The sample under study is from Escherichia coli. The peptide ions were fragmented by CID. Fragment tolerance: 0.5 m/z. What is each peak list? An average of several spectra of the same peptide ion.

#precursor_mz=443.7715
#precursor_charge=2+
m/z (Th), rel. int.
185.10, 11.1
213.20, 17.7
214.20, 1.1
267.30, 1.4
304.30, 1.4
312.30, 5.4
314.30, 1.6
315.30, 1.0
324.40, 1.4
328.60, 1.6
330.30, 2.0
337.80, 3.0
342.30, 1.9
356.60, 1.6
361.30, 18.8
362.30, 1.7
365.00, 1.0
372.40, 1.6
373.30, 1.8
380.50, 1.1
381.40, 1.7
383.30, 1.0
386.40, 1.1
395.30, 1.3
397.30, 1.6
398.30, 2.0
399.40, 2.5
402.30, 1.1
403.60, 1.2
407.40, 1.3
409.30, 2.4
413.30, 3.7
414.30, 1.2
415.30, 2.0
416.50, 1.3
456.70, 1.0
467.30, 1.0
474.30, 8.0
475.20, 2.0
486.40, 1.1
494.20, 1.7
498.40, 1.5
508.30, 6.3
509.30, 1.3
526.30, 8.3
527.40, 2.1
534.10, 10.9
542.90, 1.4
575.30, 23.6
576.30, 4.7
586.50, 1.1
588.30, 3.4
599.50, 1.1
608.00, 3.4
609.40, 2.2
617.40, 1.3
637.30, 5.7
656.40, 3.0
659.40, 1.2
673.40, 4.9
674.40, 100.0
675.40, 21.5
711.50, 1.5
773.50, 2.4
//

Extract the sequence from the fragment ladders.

Precursor m/z 443.7715, charge 2+, neutral mass 885.528 Da.

The y ladder begins at 19.018 (water plus a proton) and is read from the C-terminus:
y ion 361.30: +342.28 = possibly R + W
y ion 474.30: +113.00 = L/I
y ion 575.30: +101.00 = T
y ion 674.40: +99.10 = V
y ion 773.50: +99.10 = V
End of the y ladder to MH+: 113.04 = L/I

Reading from the N-terminal end, the b series starts at a proton (1.007):
b2 213.20: +212.19 = possibly D + P, or L/I + V
b3 312.30: +99.10 = V
b4 413.30: +101.00 = T
b5 526.30: +113.00 = L/I
From the end of the b ladder to the whole peptide (MH+, less water): 342.23 = possibly R + W

Combined: LVVTL(342.28 Da). These steps give only the mass of each gap. Read L as L or I.

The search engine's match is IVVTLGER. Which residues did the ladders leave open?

GER weighs 342.165, for the gap of 342.28.
The peptide's calculated mass is 885.528 Da.

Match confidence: very strong, 99%
Peak assignments: a2 (185.10), b2 (213.20), b3 (312.30), y6(2+) (337.80), y3 (361.30), y3 13C (362.30), b4 (413.30), b4 13C (414.30), y4 (474.30), y4 13C (475.20), b5-H2O (508.30), b5-H2O 13C (509.30), b5 (526.30), b5 13C (527.40), y5 (575.30), y5 13C (576.30), y6-H2O (656.40), y6 (674.40), y6 13C (675.40), y7 (773.50)